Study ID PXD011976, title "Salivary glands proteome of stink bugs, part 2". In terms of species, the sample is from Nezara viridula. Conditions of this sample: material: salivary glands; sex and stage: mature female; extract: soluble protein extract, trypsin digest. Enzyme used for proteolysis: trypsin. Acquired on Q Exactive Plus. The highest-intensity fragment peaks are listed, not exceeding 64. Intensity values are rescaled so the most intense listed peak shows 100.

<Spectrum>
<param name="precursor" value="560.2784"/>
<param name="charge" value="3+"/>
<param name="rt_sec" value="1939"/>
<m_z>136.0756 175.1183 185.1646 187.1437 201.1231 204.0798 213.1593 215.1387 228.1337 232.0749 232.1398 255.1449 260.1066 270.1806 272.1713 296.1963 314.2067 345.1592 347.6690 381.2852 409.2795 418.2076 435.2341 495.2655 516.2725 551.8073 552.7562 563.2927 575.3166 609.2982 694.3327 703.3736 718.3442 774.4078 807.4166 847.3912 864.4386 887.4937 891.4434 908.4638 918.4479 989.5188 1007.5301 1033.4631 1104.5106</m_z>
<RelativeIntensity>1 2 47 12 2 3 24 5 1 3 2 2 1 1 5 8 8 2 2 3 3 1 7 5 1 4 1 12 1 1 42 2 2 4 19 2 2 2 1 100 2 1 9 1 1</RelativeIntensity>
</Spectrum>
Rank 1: INAYLAWEGADKDGR (probable, 90%)
Calculated monoisotopic mass: 1677.8111 Da
Mass error: +1.4 ppm
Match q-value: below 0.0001
Measured neutral mass: 1677.813 Da
Identified fragments:
175.1183: y1
847.3912: y8
718.3442: y7
232.1398: y2
1033.4631: y9
228.1337: b2
609.2982: y11^2
136.0756: imm(Y)
552.7562: y10^2
1104.5106: y10
575.3166: b5
Probable co-eluting peptide: IVTIMQYPR, charge 2, m/z 560.81; its peaks: b2 213.1593, y2 272.1713, b3 314.2067, y3 435.2341, y4 563.2927, y5 694.3327, y6 807.4166, y7 908.4638, y8 1007.5301